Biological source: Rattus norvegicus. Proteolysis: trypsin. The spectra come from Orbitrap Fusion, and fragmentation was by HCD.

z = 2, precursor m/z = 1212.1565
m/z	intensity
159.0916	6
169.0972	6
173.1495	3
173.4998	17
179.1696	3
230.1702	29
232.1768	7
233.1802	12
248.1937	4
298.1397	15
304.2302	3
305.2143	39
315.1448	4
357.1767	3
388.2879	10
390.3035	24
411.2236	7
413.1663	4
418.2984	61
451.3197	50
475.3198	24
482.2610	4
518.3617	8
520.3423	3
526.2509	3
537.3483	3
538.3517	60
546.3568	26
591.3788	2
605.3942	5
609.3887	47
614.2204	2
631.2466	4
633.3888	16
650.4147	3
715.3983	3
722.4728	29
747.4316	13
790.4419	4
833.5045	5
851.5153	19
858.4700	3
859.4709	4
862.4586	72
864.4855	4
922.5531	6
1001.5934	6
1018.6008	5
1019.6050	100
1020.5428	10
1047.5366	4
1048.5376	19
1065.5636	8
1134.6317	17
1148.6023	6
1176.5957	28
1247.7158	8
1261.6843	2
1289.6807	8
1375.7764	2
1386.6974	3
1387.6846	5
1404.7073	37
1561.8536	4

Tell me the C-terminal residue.
Lysine, symbol K.

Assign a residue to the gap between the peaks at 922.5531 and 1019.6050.
The residue matching the gap of 97.0519 is proline (P), residue mass 97.0528.

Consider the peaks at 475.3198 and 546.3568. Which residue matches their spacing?
The difference is 71.0370, which corresponds to alanine (A), residue mass 71.0371.

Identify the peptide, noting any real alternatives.
(tmtpro)-LGASNDWQLDPAELASK(tmtpro) - 99%

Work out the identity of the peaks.
1019.6050 -> y7, 862.4586 -> b6, 418.2984 -> b1, 538.3517 -> y2, 451.3197 -> y1, 609.3887 -> y3, 305.2143 -> tag ion, 1404.7073 -> b10, 722.4728 -> y4, 1176.5957 -> b8, 546.3568 -> b3, 475.3198 -> b2, 390.3035 -> a1, 851.5153 -> y5, 1048.5376 -> b7, 1134.6317 -> y8, 633.3888 -> b4, 298.1397 -> internal PAE, 747.4316 -> b5, 1020.5428 -> a7, 518.3617 -> a3, 1247.7158 -> y9, 1289.6807 -> b9, 411.2236 -> internal PAEL, 1148.6023 -> a8, 922.5531 -> y6, 169.0972 -> internal PA, 159.0916 -> imm. W, 1001.5934 -> y7-18, 1387.6846 -> b10-17, 605.3942 -> a4, 833.5045 -> y5-18, 1561.8536 -> y11, 413.1663 -> internal DPAE, 482.2610 -> internal PAELA, 315.1448 -> internal WQ, 1386.6974 -> b10-18, 357.1767 -> internal QLD, 520.3423 -> y2-18, 1261.6843 -> a9, 591.3788 -> y3-18, 1375.7764 -> y10